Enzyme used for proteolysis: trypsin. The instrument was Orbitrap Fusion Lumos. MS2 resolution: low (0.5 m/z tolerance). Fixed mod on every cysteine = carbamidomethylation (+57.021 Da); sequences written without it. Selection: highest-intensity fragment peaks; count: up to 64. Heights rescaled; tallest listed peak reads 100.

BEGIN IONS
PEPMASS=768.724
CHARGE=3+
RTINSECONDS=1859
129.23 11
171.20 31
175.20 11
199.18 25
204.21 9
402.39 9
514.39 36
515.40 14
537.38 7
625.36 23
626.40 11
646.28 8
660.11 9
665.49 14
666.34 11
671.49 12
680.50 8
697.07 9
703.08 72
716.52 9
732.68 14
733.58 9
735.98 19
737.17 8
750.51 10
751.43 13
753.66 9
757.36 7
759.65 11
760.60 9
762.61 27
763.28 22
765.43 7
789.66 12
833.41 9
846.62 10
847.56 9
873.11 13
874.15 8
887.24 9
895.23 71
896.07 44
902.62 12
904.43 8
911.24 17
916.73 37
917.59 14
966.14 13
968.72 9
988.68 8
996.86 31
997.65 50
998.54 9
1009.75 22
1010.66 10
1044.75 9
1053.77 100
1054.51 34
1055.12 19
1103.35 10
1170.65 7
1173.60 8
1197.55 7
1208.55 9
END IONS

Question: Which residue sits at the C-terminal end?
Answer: R, arginine.

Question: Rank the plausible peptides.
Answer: VVLGDQDLKKEEFHEQSFR
Confidence: secure

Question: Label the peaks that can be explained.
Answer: 171.20 = a2+; 175.20 = y1+; 199.18 = b2+; 402.39 = y6++; 537.38 = y4+; 646.28 = y15+++; 703.08 = y17+++; 732.68 = y11++; 735.98 = y18+++; 751.43 = b13++; 789.66 = y12++; 911.24 = y14++; 968.72 = y15++ or b9+; 996.86 = y16++; 1053.77 = y17++; 1103.35 = y18++; 1208.55 = y9+

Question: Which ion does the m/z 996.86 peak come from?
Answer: Peak at m/z 996.86, assigned y16++: the last 16 residues (GDQDLKKEEFHEQSFR), charge 2+.

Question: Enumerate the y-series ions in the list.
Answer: y1, y4, y6, y9, y11, y12, y14, y15, y16, y17 and y18.

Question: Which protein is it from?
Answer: Factor VII-activating protease (HABP2, Q14520), residues 373 to 391.